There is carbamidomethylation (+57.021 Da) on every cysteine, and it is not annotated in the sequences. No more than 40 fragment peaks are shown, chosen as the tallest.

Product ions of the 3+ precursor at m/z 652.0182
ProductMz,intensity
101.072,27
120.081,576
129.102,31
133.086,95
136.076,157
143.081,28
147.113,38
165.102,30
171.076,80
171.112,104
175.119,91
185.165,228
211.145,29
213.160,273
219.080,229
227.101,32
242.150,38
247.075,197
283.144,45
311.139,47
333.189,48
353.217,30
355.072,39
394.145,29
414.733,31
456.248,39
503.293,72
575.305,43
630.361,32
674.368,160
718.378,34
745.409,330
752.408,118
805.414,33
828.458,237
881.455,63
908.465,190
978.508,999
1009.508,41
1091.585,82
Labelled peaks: 101.072 Imm-Q, 120.081 Imm-F, 171.112 b2, 175.119 y1, 242.150 b3, 333.189 y3, 503.293 y5, 718.378 y7, 805.414 y8, 1009.508 y10
Candidate: LGAVTSVVFAGFSSQAVASR, 0.90
Elemental formula: C87H140N24O27 | Explained intensity: 21% | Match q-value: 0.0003 | Protein: Acetyl-coenzyme A synthetase (Tb08.26A17.430, Q57XD7) | Location: 171-190 | Taxon: Trypanosoma brucei | Precursor neutral mass: 1953.033 Da

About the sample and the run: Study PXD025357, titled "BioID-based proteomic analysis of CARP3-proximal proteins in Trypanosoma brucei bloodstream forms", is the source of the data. The specimen is from Trypanosoma brucei. Recorded for this sample: material: cells; time: bloodstream form. The proteins had been digested by trypsin. These spectra were measured on Q Exactive. The peak lists were processed by MaxQuant, which moves fragments of known charge to their 1+ m/z.